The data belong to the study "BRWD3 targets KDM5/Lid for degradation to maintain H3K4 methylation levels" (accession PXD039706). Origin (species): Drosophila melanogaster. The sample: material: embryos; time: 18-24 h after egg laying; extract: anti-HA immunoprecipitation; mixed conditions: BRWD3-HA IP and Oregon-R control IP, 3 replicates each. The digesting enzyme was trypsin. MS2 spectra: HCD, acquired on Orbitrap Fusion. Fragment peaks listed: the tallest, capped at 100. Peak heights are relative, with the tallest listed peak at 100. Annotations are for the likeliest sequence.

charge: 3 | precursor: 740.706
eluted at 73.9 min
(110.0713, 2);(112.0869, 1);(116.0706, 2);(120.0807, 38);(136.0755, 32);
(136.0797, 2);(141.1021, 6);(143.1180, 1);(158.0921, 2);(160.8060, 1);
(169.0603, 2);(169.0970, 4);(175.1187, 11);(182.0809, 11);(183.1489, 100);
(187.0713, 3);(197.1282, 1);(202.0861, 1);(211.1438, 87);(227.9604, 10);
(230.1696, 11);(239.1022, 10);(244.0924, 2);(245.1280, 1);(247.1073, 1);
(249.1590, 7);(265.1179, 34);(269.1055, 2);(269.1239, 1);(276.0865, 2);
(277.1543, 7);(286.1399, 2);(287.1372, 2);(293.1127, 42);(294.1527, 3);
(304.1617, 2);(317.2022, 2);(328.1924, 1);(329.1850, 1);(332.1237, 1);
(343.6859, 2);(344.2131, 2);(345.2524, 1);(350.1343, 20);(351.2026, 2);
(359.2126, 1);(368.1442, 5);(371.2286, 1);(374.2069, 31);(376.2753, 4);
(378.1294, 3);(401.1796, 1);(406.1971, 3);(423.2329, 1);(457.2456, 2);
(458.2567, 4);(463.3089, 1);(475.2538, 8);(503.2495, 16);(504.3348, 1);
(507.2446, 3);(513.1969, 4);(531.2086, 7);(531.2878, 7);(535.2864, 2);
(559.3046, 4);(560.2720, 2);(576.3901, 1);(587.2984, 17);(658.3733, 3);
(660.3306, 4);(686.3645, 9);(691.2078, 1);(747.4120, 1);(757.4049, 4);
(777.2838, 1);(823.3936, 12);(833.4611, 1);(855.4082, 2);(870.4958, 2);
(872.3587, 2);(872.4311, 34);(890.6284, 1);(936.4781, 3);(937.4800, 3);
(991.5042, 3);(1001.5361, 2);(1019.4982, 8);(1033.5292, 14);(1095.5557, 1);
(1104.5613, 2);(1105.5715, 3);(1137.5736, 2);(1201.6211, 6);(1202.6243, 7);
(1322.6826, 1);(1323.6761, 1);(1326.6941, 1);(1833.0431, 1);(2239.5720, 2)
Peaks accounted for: 175.1187 y1, 304.1617 y2, 531.2878 y4, 660.3306 y5, 823.3936 y6, 936.4781 y7, 1033.5292 y8, 1104.5613 y9, 1201.6211 y10, 344.2131 b1, 458.2567 b2, 587.2984 b3, 686.3645 b4, 757.4049 b5, 872.4311 b6, 1019.4982 b7, 158.0921 y1-NH3, 287.1372 y2-NH3, 401.1796 y3-NH3, 855.4082 b6-NH3, 559.3046 a3, 658.3733 a4, 991.5042 a7, 286.1399 VAD internal, 374.2069 PIY internal, 406.1971 IYE internal, 503.2495 PIYE internal, 112.0869 imm(R-NH3), 120.0807 imm(F), 136.0755 imm(Y), 230.1696 whole tag, 937.4800 y7 isotope, 1202.6243 y10 isotope
Potential peptides:
1. (tmt)-NNEVADFPAPIYELNER (99%)
Calculated monoisotopic mass: 2219.1062 Da; Intensity explained: 40%; Bonds covered: 15 of 16; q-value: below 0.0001; Observed mass: 2219.096 Da; Order not fixed by the main ion series: L14-N15